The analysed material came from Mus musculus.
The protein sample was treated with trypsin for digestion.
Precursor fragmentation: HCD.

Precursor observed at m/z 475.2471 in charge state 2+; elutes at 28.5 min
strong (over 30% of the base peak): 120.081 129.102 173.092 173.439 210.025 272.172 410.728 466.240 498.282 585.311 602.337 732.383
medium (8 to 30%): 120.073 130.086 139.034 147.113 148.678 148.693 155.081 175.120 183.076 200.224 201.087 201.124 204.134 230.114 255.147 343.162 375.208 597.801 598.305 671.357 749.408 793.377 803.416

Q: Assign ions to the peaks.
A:
175.120	y1
272.172	y2
602.337	y5
749.408	y6
375.208	y6++
410.728	y7++
201.087	b2
255.147	y2-NH3
498.282	y4-NH3
585.311	y5-NH3
732.383	y6-NH3
803.416	y7-NH3
183.076	b2-H2O
173.092	a2
466.240	p-H2O++
120.081	F immonium

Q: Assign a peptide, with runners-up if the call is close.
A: EAFSSRPR (confident, 98%)

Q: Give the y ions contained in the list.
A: y1, y2, y5, y6 and y7.

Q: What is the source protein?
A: Tripartite motif-containing 80 (Trim80, Q3V061), residues 116 to 123.